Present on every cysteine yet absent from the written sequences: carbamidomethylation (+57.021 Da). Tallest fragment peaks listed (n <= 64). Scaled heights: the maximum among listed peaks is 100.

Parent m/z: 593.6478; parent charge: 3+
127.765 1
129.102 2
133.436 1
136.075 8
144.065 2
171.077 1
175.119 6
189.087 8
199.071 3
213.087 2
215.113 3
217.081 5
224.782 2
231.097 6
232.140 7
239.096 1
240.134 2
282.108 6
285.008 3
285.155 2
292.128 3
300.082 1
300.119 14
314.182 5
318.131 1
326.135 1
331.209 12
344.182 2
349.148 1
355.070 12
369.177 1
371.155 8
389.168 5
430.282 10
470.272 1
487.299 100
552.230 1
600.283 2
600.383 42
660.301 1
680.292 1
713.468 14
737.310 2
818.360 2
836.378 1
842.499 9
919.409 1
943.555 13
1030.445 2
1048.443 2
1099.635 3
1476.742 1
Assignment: DTTAYQGVTELLGVVGR (prob. 99%)
PTMs: none
Calculated mass: 1777.9210 Da
Precursor error: +0.3 ppm
Backbone bonds with an ion: 14 of 16
Protein: Leukotriene A(4) hydrolase (BJF96_g2708, A0A2J8CB68)
Location: 544-560
Precursor neutral mass: 1777.922 Da
Order taken from the database: D1-T2, T9-E10
Identified fragments:
136.08 → immonium Y
175.12 → y1
189.09 → a2
199.07 → b2-H2O
213.09 → internal-TE-H2O
215.11 → y2-NH3
217.08 → b2
231.10 → internal-TE
232.14 → y2
285.16 → internal-QGV
292.13 → internal-YQ
300.12 → b3-H2O
314.18 → y3-NH3
318.13 → b3
331.21 → y3
344.18 → internal-TEL
349.15 → internal-YQG
371.16 → b4-H2O
389.17 → b4
430.28 → y4
470.27 → y5-NH3
487.30 → y5
552.23 → b5
600.38 → y6
680.29 → b6
713.47 → y7
737.31 → b7
818.36 → b8-H2O
836.38 → b8
919.41 → b9-H2O
943.56 → y9
1099.64 → y11

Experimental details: The analysed material came from Verticillium dahliae JR2. The study tests whether the clock proteins Frq and Frh of the plant pathogenic fungus Verticillium dahliae form a complex, and whether this depends on arginine 806 of Frh. GFP pull-downs from strains expressing Frh-GFP or Frh(R806H)-GFP were compared with a wild-type control carrying free GFP, in three biological replicates. The proteins were cleaved with trypsin. MS instrument: Q Exactive HF. Where isotope peaks gave a fragment's charge, it was converted to its singly charged m/z.